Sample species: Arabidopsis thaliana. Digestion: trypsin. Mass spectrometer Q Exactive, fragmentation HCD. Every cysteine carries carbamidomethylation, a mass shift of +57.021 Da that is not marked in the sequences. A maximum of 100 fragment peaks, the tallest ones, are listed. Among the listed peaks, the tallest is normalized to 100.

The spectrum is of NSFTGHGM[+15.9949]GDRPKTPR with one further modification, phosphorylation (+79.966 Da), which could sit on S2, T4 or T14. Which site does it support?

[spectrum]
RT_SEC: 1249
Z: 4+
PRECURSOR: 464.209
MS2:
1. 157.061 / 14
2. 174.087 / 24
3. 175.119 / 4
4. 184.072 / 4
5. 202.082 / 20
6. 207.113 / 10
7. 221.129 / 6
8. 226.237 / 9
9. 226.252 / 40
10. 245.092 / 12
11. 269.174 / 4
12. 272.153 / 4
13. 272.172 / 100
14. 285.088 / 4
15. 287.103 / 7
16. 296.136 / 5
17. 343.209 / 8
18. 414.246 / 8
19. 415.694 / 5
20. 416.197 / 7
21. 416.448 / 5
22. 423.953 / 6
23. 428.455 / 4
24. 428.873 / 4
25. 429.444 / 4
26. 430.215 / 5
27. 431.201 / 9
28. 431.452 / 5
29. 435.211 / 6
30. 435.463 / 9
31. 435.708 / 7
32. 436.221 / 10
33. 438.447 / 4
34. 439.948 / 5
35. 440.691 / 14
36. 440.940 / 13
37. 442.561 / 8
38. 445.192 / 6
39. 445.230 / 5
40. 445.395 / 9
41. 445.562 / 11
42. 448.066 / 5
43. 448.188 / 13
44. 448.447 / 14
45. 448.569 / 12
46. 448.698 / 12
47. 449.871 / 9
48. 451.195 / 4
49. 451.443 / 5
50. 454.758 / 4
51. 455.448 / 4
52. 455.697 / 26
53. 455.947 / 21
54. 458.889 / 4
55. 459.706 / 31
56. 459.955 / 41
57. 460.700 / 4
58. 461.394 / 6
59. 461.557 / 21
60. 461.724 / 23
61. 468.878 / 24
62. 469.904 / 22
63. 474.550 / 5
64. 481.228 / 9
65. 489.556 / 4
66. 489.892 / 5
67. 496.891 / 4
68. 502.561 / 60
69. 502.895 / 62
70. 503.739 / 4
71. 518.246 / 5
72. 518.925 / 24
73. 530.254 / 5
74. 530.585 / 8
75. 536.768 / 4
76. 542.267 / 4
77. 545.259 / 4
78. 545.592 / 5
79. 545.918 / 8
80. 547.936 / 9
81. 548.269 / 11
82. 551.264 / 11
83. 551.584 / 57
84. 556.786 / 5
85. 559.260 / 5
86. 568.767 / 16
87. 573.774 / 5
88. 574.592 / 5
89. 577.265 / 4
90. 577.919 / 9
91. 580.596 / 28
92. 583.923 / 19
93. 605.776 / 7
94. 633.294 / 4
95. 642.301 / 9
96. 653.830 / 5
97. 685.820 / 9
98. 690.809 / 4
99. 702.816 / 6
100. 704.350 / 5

The ion evidence from y11 3+ at 449.871, y12 3+ at 468.878 and y10 2+ at 605.776 matches a modified T14 and not a modification on T4. Ion(s) y12 3+ at 468.878, y13 3+ at 502.561 and y14 3+ at 551.584: match for T14, no match for S2. Site assignment: T14 (NSFTGHGM[+15.9949]GDRPKT[+79.9663]PR).

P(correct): 99%
Ion assignments:
175.119 y1 +R
272.172 y2 +P
577.265 y9 2+
605.776 y10 2+ +G
449.871 y11 3+ +H
702.816 y12 2+ +G
468.878 y12 3+
502.561 y13 3+ +T
551.584 y14 3+ +F
580.596 y15 3+ +S
202.082 b2 +NS
454.758 y8-H3PO4 2+
556.786 y10-H3PO4 2+
573.774 y10-CH4SO 2+
653.830 y12-H3PO4 2+
704.350 y13-H3PO4 2+
184.072 b2-H2O
174.087 a2
459.706 parent-H2O 4+
459.955 parent-NH3 4+
296.136 int. TGH
502.895 y13 3+ M+1